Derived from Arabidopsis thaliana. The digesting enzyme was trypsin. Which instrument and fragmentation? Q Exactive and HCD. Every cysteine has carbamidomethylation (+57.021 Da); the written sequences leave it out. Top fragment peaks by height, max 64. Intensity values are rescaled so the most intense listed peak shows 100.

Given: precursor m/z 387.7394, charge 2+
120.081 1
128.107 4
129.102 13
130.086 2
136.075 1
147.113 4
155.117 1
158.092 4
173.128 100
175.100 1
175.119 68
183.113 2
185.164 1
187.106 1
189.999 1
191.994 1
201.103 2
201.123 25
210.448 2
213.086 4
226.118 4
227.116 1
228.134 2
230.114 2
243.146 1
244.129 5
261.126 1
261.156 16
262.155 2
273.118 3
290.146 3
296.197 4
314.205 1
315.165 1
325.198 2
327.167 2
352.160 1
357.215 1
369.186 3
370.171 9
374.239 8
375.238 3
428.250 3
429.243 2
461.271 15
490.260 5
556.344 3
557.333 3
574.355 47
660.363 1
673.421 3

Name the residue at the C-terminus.
Lysine, i.e. K.

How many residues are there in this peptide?
The peptide has 7 residues.

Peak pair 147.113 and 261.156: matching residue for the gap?
Peak-to-peak difference 114.043; matches asparagine (N), residue mass 114.043.

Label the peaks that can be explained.
147.113 y1
261.156 y2
374.239 y3
461.271 y4
574.355 y5
673.421 y6
201.123 b2
314.205 b3
129.102 y1-18
130.086 y1-17
243.146 y2-18
244.129 y2-17
357.215 y3-17
556.344 y5-18
557.333 y5-17
183.113 b2-18
296.197 b3-18
173.128 a2
228.134 internal LN
315.165 internal SLN
428.250 internal LSLN

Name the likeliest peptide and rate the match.
TVLSLNK (99%)

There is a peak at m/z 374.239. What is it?
It is y3 at m/z 374.239: the last 3 residues (LNK), charge 1+.

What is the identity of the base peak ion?
The peak at m/z 173.128 is assigned to a2, which represents the first 2 residues (TV), charge 1+, minus CO.

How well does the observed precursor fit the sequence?
m/z (calc) = 387.7396; error = -0.6 ppm.